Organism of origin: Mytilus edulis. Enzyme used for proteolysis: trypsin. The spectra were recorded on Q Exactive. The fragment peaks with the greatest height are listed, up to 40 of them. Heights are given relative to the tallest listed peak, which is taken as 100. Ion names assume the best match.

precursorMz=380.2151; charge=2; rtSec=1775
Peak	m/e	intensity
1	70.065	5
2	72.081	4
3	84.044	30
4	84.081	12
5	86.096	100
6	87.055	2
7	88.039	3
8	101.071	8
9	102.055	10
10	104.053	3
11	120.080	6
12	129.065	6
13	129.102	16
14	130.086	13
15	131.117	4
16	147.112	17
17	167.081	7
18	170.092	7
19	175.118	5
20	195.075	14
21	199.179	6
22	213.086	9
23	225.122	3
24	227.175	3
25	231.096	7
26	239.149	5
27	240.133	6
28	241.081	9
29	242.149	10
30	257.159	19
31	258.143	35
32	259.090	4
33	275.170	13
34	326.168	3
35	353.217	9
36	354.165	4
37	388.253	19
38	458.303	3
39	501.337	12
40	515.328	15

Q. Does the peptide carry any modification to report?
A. No, none.

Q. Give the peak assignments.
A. y1 147.112 | y4 388.253 | y5 501.337 | b2 259.090 | y1-H2O 129.102 | y1-NH3 130.086 | b2-H2O 241.081 | b3-H2O 354.165 | a1 102.055 | a2 231.096 | AAV internal 242.149 | imm. V 72.081 | imm. E-H2O 84.044 | imm. K-NH3 84.081 | imm. L/I 86.096

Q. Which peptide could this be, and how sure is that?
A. EEIAAVK
P(correct): 90%

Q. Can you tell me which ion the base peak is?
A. The peak at m/z 86.096 is the ion imm. L/I, which here means the immonium ion of leucine or isoleucine.